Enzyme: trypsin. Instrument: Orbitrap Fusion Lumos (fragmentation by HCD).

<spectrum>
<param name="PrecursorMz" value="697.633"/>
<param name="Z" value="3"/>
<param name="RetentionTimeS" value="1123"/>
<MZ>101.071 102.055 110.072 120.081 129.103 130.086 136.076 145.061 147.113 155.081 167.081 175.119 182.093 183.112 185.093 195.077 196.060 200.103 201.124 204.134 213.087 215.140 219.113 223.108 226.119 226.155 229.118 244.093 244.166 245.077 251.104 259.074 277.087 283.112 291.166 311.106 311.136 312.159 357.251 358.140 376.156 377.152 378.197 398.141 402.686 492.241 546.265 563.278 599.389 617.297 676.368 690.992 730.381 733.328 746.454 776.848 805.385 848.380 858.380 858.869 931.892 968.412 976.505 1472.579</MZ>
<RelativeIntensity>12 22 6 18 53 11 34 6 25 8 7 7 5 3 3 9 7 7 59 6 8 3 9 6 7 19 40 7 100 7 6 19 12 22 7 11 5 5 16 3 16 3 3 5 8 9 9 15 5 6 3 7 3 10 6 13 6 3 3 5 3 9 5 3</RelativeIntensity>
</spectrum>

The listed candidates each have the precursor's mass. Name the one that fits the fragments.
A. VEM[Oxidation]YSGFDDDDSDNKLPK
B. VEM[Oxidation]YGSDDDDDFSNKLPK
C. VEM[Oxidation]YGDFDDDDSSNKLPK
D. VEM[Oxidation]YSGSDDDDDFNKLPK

VEM[Oxidation]YSGSDDDDDFNKLPK (D). Compare the matched b and y ions: 10 for A, 9 for B, 9 for C and 13 for D.

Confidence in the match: confident
Peaks accounted for:
ion	m/z
y2	244.166
a2	201.124
y1-18	129.103
b2	229.118
immonium Y	136.076
y1	147.113
immonium E	102.055
int(M[Oxidation]Y-28)	283.112
y2-18	226.155
int(EM[Oxidation]-18)	259.074
immonium F	120.081
b3	376.156
y3	357.251
y14(2+)	776.848
int(EM[Oxidation])	277.087
int(M[Oxidation]Y)	311.106
y1-17	130.086
y13(2+)	733.328
y9(2+)	546.265
int(SG)	145.061
int(YS-28)	223.108
y6	746.454
int(YS)	251.104
y5	599.389
y8	976.505
int(M[Oxidation]YS)	398.141
y15(2+)	858.380
b3-18	358.140
y16(2+)	931.892